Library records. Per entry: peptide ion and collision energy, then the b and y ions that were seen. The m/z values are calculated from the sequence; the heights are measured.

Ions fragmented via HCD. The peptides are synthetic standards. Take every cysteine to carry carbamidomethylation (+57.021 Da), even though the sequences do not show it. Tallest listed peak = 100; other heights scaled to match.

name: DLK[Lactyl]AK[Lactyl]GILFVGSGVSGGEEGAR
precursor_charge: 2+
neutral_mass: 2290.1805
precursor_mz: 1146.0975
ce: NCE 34
masses: [175.119, 229.118, 303.178, 429.234, 432.220, 500.271, 618.284, 675.306, 700.388, 757.409, 762.338, 870.493, 918.428, 983.577, 1005.460, 1062.481, 1161.549, 1308.618, 1421.702, 1534.786, 1591.807, 1791.924, 1862.961]
heights: [27, 8, 25, 64, 17, 20, 5, 15, 10, 15, 25, 11, 15, 5, 18, 100, 55, 63, 69, 10, 51, 9, 8]
ann: ["y1", "b2", "y3", "b3", "y4", "b4", "y6", "y7", "b5", "b6", "y8", "b7", "y10", "b8", "y11", "y12", "y13", "y14", "y15", "y16", "y17", "y18", "y19"]

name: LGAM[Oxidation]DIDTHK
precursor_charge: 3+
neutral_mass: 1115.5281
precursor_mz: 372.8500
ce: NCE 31
masses: [147.113, 171.113, 193.113, 242.150, 284.172, 307.169, 364.682, 385.219, 389.185, 438.200, 473.719, 485.719, 500.246, 502.229, 504.212, 613.330, 617.296, 728.357, 732.323, 875.393, 946.430]
heights: [100, 7, 5, 5, 26, 6, 3, 32, 4, 35, 6, 1, 59, 74, 30, 22, 2, 38, 1, 6, 1]
ann: ["y1", "b2", "y3²⁺", "b3", "y2", "y5²⁺", "y6²⁺", "y3", "b4", "y7²⁺", "y8²⁺", "b9²⁺", "y4", "y9²⁺", "b5", "y5", "b6", "y6", "b7", "y7", "y8"]

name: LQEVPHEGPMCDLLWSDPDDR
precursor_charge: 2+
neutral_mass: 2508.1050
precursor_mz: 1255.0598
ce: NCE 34
masses: [175.119, 242.150, 290.146, 371.193, 405.173, 470.261, 502.226, 617.253, 704.285, 704.373, 833.415, 890.364, 890.437, 971.907, 1003.448, 1004.451, 1020.433, 1116.532, 1231.559, 1391.590, 1393.588, 1506.672, 1619.683, 1676.704, 1805.747, 1942.806]
heights: [27, 31, 54, 35, 2, 3, 100, 5, 9, 5, 7, 11, 3, 6, 9, 3, 20, 15, 4, 2, 3, 2, 10, 17, 8, 2]
ann: ["y1", "b2", "y2", "b3", "y3", "b4", "y4", "y5", "y6", "b6", "b7", "y7", "b8", "y16²⁺", "y8", "b17²⁺", "y17²⁺", "y9", "y10", "y11", "b12", "b13", "y13", "y14", "y15", "y16"]

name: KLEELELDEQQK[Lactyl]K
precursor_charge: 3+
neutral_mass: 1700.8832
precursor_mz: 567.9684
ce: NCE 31
masses: [147.113, 238.147, 242.186, 302.177, 307.181, 347.229, 366.698, 371.229, 371.703, 424.211, 475.287, 480.753, 485.758, 500.271, 545.275, 603.346, 613.356, 666.338, 730.859, 732.389, 742.398, 778.396, 847.416, 855.482, 960.500, 970.509, 1089.542, 1099.552, 1227.610, 1331.669, 1355.669, 1573.796]
heights: [57, 1, 7, 4, 4, 49, 2, 15, 2, 9, 30, 3, 1, 37, 2, 31, 51, 1, 2, 43, 100, 2, 67, 18, 14, 25, 1, 2, 2, 1, 1, 1]
ann: ["y1", "y3²⁺", "b2", "y4²⁺", "b5²⁺", "y2", "y5²⁺", "b3", "b6²⁺", "y6²⁺", "y3", "y7²⁺", "b8²⁺", "b4", "y8²⁺", "y4", "b5", "y10²⁺", "y11²⁺", "y5", "b6", "b12²⁺", "y6", "b7", "y7", "b8", "y8", "b9", "b10", "y10", "b11", "y12"]

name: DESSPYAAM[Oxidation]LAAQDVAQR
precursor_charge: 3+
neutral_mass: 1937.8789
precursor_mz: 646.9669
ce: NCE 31
masses: [175.119, 245.077, 294.659, 303.178, 332.109, 374.215, 419.141, 429.725, 473.283, 588.310, 712.354, 716.369, 750.294, 760.880, 787.406, 804.396, 821.331, 858.443, 968.367, 971.527, 1081.451, 1118.562, 1189.599, 1260.636]
heights: [41, 89, 1, 9, 11, 37, 5, 3, 32, 31, 2, 35, 6, 15, 100, 11, 8, 67, 5, 32, 2, 7, 15, 2]
ann: ["y1", "b2", "y5²⁺", "y2", "b3", "y3", "b4", "y8²⁺", "y4", "y5", "y13²⁺", "y6", "b7", "y14²⁺", "y7", "y15²⁺", "b8", "y8", "b9", "y9", "b10", "y10", "y11", "y12"]

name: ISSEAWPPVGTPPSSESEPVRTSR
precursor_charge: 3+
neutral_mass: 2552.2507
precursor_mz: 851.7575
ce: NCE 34
masses: [175.119, 201.123, 288.155, 358.214, 363.199, 417.198, 466.251, 488.235, 617.805, 666.331, 674.314, 714.857, 715.421, 765.381, 771.367, 793.892, 843.426, 891.953, 940.479, 967.488, 1033.519, 1069.037, 1147.570, 1220.591, 1331.655, 1428.708]
heights: [8, 2, 1, 2, 2, 1, 1, 3, 1, 2, 4, 23, 4, 2, 1, 12, 5, 28, 100, 1, 10, 4, 1, 1, 1, 4]
ann: ["y1", "b2", "b3", "y6²⁺", "y3", "b4", "y8²⁺", "b5", "y11²⁺", "y12²⁺", "b6", "y13²⁺", "y6", "y14²⁺", "b7", "y15²⁺", "y16²⁺", "y17²⁺", "y18²⁺", "b9", "y19²⁺", "y20²⁺", "y10", "y23²⁺", "y12", "y13"]

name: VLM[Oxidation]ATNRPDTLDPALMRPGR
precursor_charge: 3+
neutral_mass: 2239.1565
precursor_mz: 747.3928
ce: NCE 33
masses: [175.119, 213.160, 243.151, 308.671, 329.193, 360.195, 365.213, 400.732, 431.232, 449.258, 485.294, 506.771, 563.313, 613.837, 616.335, 719.877, 729.419, 800.456, 897.509, 905.473, 940.992, 1012.536, 1014.504, 1014.509, 1343.662]
heights: [3, 2, 1, 1, 3, 1, 1, 1, 1, 100, 1, 1, 1, 4, 1, 1, 1, 1, 4, 1, 1, 1, 3, 3, 13]
ann: ["y1", "b2", "y4²⁺", "y5²⁺", "y3", "b3", "y6²⁺", "y7²⁺", "b4", "y8²⁺", "y4", "y9²⁺", "y10²⁺", "y11²⁺", "y5", "y13²⁺", "y6", "y7", "y8", "y16²⁺", "y17²⁺", "y9", "b9", "y18²⁺", "b12"]

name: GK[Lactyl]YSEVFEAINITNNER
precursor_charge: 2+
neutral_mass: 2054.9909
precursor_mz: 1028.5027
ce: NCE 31
masses: [175.119, 258.145, 304.162, 418.204, 421.208, 487.257, 508.240, 532.247, 633.295, 637.283, 710.365, 712.359, 736.351, 746.379, 762.883, 860.422, 883.420, 973.506, 999.992, 1044.543, 1173.586, 1320.654, 1419.723, 1524.758, 1635.797, 1798.861]
heights: [43, 61, 7, 12, 49, 28, 12, 15, 77, 32, 4, 45, 20, 2, 13, 75, 12, 51, 7, 31, 40, 100, 29, 4, 12, 15]
ann: ["y1", "b2", "y2", "y3", "b3", "y8²⁺", "b4", "y4", "y5", "b5", "y12²⁺", "b12²⁺", "b6", "y6", "b13²⁺", "y7", "b7", "y8", "y16²⁺", "y9", "y10", "y11", "y12", "b13", "y14", "y15"]

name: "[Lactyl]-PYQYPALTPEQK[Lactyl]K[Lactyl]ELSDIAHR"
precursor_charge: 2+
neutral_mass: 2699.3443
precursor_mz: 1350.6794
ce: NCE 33
masses: [170.081, 175.119, 333.145, 461.203, 496.299, 624.266, 698.358, 811.442, 847.939, 940.485, 1140.601, 1694.871]
heights: [100, 36, 78, 86, 29, 53, 13, 11, 11, 10, 19, 36]
ann: ["b1", "y1", "b2", "b3", "y4", "b4", "y6", "y7", "y13²⁺", "y8", "y9", "y13"]

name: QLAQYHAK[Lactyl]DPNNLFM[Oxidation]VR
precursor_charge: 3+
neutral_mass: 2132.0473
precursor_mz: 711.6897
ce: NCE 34
masses: [175.119, 242.150, 274.187, 313.187, 421.223, 503.761, 568.291, 681.375, 765.380, 795.418, 812.405, 909.461, 930.441, 946.460, 1006.514, 1121.541, 1127.548, 1321.657, 1392.694]
heights: [74, 24, 23, 22, 27, 18, 96, 49, 11, 31, 24, 35, 6, 10, 100, 17, 7, 19, 13]
ann: ["y1", "b2", "y2", "b3", "y3", "y8²⁺", "y4", "y5", "y12²⁺", "y6", "b7", "y7", "b15²⁺", "y15²⁺", "y8", "y9", "b9", "y10", "y11"]

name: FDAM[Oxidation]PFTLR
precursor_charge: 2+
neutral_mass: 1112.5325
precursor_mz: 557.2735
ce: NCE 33
masses: [175.119, 263.103, 288.203, 317.190, 334.140, 389.251, 536.319, 633.372, 780.407, 851.444, 966.471]
heights: [52, 34, 24, 5, 27, 7, 5, 100, 9, 8, 8]
ann: ["y1", "b2", "y2", "y5²⁺", "b3", "y3", "y4", "y5", "y6", "y7", "y8"]